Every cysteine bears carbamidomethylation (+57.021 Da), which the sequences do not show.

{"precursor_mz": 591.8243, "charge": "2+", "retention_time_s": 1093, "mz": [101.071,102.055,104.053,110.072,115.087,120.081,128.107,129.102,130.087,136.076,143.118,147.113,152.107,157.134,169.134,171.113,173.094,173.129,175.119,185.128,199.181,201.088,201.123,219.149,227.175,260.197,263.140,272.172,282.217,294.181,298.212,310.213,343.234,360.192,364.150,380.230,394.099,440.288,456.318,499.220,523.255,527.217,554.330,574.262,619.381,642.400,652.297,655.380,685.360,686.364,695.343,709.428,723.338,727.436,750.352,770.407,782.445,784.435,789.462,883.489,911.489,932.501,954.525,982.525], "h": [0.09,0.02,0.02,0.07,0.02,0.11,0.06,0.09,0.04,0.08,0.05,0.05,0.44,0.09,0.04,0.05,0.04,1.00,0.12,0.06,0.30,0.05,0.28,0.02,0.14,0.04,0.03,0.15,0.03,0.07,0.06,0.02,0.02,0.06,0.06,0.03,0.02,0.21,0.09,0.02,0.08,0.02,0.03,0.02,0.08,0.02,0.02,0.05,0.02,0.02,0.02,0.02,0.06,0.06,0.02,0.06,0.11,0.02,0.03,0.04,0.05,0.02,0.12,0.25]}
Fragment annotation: imm E at 102.055 | y1-18 at 129.102 | y1-17 at 130.087 | imm Y at 136.076 | y1 at 147.113 | a2 at 173.129 | b2 at 201.123 | y2 at 260.197 | int AEY at 364.150 | y3 at 456.318 | int YYK[+68.0262] at 523.255 | int AEYY at 527.217 | y4 at 619.381 | int EYYK[+68.0262] at 652.297 | y5 at 782.445 | y6 at 911.489 | y7 at 982.525
Top candidate: TVAEYYK[+68.0262]IK (almost certain, 99%)
PTMs: crotonylation on K7 | Intensity explained: 43% | Bonds covered: 7 of 8 | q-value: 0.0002 | Protein match: Chromosomal replication initiator protein DnaA (dnaA, Q8XBZ3) | Residues: 382-390 | Species: Escherichia coli | Measured neutral mass: 1181.634 Da | Order not shown by the fragments: T1-V2

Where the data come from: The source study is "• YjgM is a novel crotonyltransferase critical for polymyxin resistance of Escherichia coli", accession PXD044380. Sample organism: Escherichia coli. The study asks whether lysine crotonylation occurs in Escherichia coli and how the crotonyltransferase YjgM affects polymyxin resistance through crotonylation of PmrA. Crotonylated peptides were enriched from whole-cell protein digests and analysed by LC-MS/MS. Only one wild-type run is deposited here. Sample details: material: whole-cell protein; genotype: wild type; extract: crotonyl-lysine peptide enrichment. The peptides come from proteins digested with trypsin. Precursors were fragmented using HCD; instrument: Q Exactive.